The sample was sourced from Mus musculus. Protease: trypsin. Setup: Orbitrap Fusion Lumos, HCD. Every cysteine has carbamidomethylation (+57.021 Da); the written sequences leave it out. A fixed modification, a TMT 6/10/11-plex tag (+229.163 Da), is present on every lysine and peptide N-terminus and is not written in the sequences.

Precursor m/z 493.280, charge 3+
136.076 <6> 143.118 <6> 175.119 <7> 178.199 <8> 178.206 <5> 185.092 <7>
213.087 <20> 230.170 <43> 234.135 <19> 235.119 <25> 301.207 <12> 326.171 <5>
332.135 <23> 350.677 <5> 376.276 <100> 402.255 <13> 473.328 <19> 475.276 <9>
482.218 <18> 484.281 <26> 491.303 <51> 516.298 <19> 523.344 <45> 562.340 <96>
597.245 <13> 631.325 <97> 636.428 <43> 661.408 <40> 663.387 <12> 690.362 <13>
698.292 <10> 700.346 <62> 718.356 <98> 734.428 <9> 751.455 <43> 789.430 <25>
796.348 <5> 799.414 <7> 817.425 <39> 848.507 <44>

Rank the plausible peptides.
ATNDSVVADK
Match confidence: 0.99
Could also be: none

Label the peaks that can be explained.
230.170 = whole tag | 301.207 = b_1 | 376.276 = y_1 | 402.255 = b_2 | 491.303 = y_2 | 516.298 = b_3 | 562.340 = y_3 | 631.325 = b_4 | 661.408 = y_4 | 690.362 = a_5 | 700.346 = b_5-H2O | 718.356 = b_5 | 789.430 = a_6 | 799.414 = b_6-H2O | 817.425 = b_6

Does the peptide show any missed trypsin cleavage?
None were missed.